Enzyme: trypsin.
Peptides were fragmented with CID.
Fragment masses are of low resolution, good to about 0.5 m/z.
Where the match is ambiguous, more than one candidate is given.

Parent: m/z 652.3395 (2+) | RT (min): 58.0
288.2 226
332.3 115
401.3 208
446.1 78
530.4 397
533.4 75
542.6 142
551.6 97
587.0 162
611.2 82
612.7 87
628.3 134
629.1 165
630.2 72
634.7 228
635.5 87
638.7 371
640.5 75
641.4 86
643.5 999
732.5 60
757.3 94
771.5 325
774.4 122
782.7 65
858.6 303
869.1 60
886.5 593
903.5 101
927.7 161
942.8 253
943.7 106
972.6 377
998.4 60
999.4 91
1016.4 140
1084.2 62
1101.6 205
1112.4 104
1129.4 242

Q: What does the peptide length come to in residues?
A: The peptide has 11 residues.

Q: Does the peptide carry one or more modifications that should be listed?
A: None.

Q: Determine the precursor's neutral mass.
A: 1302.664 Da, i.e. (m/z − 1.00728) × 2.

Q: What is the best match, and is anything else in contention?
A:
* MAENSLQELLR, probability 0.99

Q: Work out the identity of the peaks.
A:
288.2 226 y2
332.3 115 b3
401.3 208 y3
446.1 78 b4
530.4 397 y4
533.4 75 b5
542.6 142 y9-H2O^2
551.6 97 y9^2
587.0 162 y10^2
611.2 82 ?
612.7 87 ?
628.3 134 b6-H2O
629.1 165 ?
630.2 72 ?
634.7 228 ?
635.5 87 ?
638.7 371 ?
640.5 75 y5-H2O
641.4 86 y5-NH3
643.5 999 prec-H2O^2
732.5 60 ?
757.3 94 b7-NH3
771.5 325 y6
774.4 122 b7
782.7 65 ?
858.6 303 y7
869.1 60 ?
886.5 593 ?
903.5 101 b8
927.7 161 ?
942.8 253 ?
943.7 106 ?
972.6 377 y8
998.4 60 b9-H2O
999.4 91 b9-NH3
1016.4 140 b9
1084.2 62 ?
1101.6 205 y9
1112.4 104 ?
1129.4 242 ?

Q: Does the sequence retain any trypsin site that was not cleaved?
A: None present.